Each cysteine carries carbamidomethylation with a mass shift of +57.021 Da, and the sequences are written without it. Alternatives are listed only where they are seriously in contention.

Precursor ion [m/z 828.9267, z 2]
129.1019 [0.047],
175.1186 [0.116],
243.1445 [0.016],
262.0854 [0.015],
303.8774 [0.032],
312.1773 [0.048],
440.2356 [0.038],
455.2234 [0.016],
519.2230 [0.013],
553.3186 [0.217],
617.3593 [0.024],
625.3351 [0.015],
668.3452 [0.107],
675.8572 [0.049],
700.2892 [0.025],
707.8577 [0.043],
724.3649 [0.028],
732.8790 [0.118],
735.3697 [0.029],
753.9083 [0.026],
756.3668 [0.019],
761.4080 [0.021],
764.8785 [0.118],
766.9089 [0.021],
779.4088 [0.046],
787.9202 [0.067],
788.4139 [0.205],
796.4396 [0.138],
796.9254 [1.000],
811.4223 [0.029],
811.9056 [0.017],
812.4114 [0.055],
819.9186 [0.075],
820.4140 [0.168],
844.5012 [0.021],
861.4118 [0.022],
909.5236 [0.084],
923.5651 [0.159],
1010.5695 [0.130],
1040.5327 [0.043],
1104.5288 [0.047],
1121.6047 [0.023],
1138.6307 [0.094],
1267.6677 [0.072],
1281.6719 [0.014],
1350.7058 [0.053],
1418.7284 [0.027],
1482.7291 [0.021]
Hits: {"KNM[Oxidation]EQTIKDLQHR": "near certain"}
Error: -1.5 ppm
Backbone bonds with an ion: 12 of 12
Matched peaks: 175.1186 y1, 312.1773 y2, 440.2356 y3, 553.3186 y4, 668.3452 y5, 796.4396 y6, 909.5236 y7, 1010.5695 y8, 1138.6307 y9, 1267.6677 y10, 707.8577 y11++, 764.8785 y12++, 243.1445 b2, 519.2230 b4, 861.4118 b7, 1104.5288 b9, 1482.7291 b12, 779.4088 y6-NH3, 1121.6047 y9-NH3, 625.3351 y10-H2O++, 1350.7058 y11-CH4SO, 675.8572 y11-CH4SO++, 732.8790 y12-CH4SO++, 756.3668 y12-NH3++, 455.2234 b4-CH4SO, 1040.5327 b9-CH4SO, 1281.6719 b11-CH4SO, 1418.7284 b12-CH4SO, 796.9254 precursor-CH4SO++, 819.9186 precursor-H2O++, 820.4140 precursor-NH3++, 262.0854 int(NM[Oxidation])

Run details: Organism(s): Homo sapiens. Experimental condition: material: right atrium biopsy; clinical group: mitral valve regurgitation; fraction: 12. Digestion of the proteins employed trypsin. Acquired on Q Exactive with HCD.